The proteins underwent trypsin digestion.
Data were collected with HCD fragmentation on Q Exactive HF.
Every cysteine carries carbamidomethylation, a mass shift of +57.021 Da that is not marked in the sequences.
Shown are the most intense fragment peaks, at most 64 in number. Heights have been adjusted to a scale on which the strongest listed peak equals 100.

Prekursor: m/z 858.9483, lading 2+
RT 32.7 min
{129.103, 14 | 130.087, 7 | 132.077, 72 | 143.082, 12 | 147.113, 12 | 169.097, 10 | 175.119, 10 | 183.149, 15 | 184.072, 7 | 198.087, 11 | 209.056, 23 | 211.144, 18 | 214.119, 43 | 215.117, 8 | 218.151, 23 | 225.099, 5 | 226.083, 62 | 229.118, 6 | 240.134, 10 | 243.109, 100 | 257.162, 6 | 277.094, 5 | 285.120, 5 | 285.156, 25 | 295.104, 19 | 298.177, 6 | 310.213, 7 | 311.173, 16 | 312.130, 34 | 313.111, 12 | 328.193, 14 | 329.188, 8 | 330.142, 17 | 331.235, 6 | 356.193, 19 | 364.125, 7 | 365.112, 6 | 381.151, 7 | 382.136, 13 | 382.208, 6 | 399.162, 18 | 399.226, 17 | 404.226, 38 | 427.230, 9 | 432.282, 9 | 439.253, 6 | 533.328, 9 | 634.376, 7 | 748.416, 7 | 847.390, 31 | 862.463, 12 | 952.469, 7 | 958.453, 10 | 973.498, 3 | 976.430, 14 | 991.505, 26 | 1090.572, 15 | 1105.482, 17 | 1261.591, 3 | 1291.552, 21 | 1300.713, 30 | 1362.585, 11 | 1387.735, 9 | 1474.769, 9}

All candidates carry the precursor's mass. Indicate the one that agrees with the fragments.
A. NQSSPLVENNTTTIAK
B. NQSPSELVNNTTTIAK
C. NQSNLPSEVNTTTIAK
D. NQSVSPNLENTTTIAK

The answer is A, NQSSPLVENNTTTIAK.

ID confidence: near certain
What each peak is: 147.113 y1+ | 218.151 y2+ | 331.235 y3+ | 432.282 y4+ | 533.328 y5+ | 634.376 y6+ | 748.416 y7+ | 862.463 y8+ | 991.505 y9+ | 1090.572 y10+ | 1300.713 y12+ | 1387.735 y13+ | 1474.769 y14+ | 243.109 b2+ | 330.142 b3+ | 129.103 y1-H2O+ | 130.087 y1-NH3+ | 973.498 y9-H2O+ | 225.099 b2-H2O+ | 226.083 b2-NH3+ | 312.130 b3-H2O+ | 313.111 b3-NH3+ | 399.162 b4-H2O+ | 215.117 a2+ | 183.149 internal PL-CO | 211.144 internal PL | 229.118 internal VE | 298.177 internal SPL | 310.213 internal PLV | 439.253 internal PLVE